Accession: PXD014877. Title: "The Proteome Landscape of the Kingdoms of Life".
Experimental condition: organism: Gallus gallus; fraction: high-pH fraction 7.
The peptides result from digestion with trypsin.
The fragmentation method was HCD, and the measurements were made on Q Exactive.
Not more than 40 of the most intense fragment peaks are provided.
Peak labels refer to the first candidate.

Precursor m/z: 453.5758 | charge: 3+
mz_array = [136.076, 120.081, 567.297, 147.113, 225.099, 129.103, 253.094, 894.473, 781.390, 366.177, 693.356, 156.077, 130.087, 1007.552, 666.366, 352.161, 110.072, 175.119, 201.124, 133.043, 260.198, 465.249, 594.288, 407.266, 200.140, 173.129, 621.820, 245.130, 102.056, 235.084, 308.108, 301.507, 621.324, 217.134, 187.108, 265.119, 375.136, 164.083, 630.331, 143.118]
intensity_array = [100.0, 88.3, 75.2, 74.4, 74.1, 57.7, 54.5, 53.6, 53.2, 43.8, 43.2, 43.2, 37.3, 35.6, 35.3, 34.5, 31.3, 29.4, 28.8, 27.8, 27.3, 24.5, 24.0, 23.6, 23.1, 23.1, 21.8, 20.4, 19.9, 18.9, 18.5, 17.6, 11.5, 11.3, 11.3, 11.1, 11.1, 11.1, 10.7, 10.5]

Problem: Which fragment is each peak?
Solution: y(1) at 147.113; y(2) at 260.198; y(3) at 407.266; y(4) at 567.297; y(5) at 666.366; y(6) at 781.390; y(7) at 894.473; y(8) at 1007.552; y(10)^2 at 630.331; b(3) at 352.161; b(4) at 465.249; b(6) at 693.356; y(1)-18 at 129.103; y(1)-17 at 130.087; y(10)-18^2 at 621.324; y(10)-17^2 at 621.820; a(2) at 187.108; internal DH-28 at 225.099; internal DH at 253.094; internal C[Carbamidomethyl]F at 308.108; internal DHI at 366.177; internal DVC[Carbamidomethyl] at 375.136; imm. H at 110.072; imm. F at 120.081; imm. C(cam) at 133.043

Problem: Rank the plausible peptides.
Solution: VDHIIDVC[Carbamidomethyl]FLK
Certainty: 99%

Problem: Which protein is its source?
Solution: Cullin-4B (CUL4B, A0A8V0YLW8, Gallus gallus), residues 463 to 473.

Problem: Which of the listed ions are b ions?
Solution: b3, b4 and b6.